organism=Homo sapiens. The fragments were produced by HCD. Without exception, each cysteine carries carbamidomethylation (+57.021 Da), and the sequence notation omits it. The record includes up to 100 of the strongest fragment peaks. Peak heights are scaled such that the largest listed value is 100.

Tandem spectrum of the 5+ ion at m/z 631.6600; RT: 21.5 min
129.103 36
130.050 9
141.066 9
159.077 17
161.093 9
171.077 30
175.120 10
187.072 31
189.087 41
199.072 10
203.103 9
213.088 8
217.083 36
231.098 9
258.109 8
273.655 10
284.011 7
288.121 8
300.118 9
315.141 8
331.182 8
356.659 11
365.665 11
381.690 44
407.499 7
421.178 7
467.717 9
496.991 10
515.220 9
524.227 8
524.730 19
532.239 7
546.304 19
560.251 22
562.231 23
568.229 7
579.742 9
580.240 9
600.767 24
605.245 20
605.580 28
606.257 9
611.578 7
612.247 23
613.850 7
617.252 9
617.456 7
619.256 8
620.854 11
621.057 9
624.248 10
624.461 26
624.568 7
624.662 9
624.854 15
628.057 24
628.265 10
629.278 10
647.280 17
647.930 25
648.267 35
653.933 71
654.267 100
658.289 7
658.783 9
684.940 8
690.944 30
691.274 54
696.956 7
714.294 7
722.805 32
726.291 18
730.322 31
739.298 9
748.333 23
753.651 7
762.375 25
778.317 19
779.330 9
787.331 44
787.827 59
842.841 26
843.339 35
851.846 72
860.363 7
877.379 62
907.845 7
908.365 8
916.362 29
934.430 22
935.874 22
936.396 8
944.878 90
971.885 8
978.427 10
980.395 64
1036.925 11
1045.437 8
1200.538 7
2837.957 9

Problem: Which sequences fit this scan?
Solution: LM[Oxidation]ANDSTETSEAGEEEEDHEGDSENKER 0.99

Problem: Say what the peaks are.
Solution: 654.267 = y17+++ isotope, 944.878 = y16++, 851.846 = y14++, 653.933 = y17+++, 980.395 = y17++, 787.827 = y13++ isotope, 381.690 = y6++, 787.331 = y13++, 189.087 = int ST, 217.083 = int SE, 648.267 = b6, 843.339 = y14-NH3++, 722.805 = y12++, 187.072 = int GE, 171.077 = int ST-H2O, 916.362 = y15++, 842.841 = y14-H2O++, 762.375 = y6, 628.057 = p-H2O^5, 600.767 = y10++, 935.874 = y16-H2O++, 934.430 = y8, 778.317 = y13-H2O++, 546.304 = y4, 159.077 = int GE-CO, 199.072 = int SE-H2O, 175.120 = y1, 273.655 = y4++, 467.717 = y8++, 203.103 = int TE-CO, 161.093 = int ST-CO, 231.098 = int TE, 213.088 = int TE-H2O, 288.121 = int SEA, 971.885 = y17-NH3++, 258.109 = int EAG, 568.229 = y14+++, 860.363 = y7-NH3, 1200.538 = y10, 532.239 = y9++, 696.956 = y18+++, 714.294 = y12-NH3++, 907.845 = y15-NH3++, 658.289 = y11++

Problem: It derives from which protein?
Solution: Synaptic vesicle membrane protein VAT-1 homolog-like (VAT1L, Q9HCJ6), residues 387 to 414.

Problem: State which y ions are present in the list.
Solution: y1, y4, y6, y8, y9, y10, y11, y12, y13, y14, y15, y16, y17 and y18.